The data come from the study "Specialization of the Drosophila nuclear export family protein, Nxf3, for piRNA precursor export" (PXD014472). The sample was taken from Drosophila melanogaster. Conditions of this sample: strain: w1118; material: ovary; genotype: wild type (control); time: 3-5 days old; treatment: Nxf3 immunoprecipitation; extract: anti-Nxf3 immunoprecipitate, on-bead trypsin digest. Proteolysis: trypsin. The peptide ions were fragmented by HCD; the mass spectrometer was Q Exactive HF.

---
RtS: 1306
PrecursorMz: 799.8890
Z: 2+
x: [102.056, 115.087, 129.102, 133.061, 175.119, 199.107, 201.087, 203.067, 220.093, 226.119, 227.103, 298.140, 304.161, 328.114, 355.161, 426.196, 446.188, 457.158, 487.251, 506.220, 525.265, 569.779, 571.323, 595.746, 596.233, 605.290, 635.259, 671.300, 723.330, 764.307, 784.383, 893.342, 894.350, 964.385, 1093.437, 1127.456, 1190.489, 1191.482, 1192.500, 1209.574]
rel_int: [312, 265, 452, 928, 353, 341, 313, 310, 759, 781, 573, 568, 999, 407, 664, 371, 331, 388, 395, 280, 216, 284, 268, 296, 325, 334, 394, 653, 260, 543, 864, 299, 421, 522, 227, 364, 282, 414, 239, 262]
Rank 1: KQTEPAEPQEAVASN
Probability: 0.90
Modified residues: none | Formula: C66H107N19O27 | Calculated mass: 1597.7584 Da | Error: +3.2 ppm | Intensity explained: 35% | Source protein: Large ribosomal subunit protein uL1m (mRpL1, Q9VHT5) | Protein positions: 340-354 | Species: Drosophila melanogaster | Order not shown by the fragments: K1-E4, P5-E7, P8-A11, V12-A13
Peak identities: 133.06 (y1), 784.38 (b7), 220.09 (y2), 355.16 (int(EPQ)), 298.14 (int(EPA)), 487.25 (b4), 426.20 (int(AEPQ)), 605.29 (b11^2+), 102.06 (imm(E)), 203.07 (y2-NH3), 1209.57 (b11), 525.27 (int(PQEAV))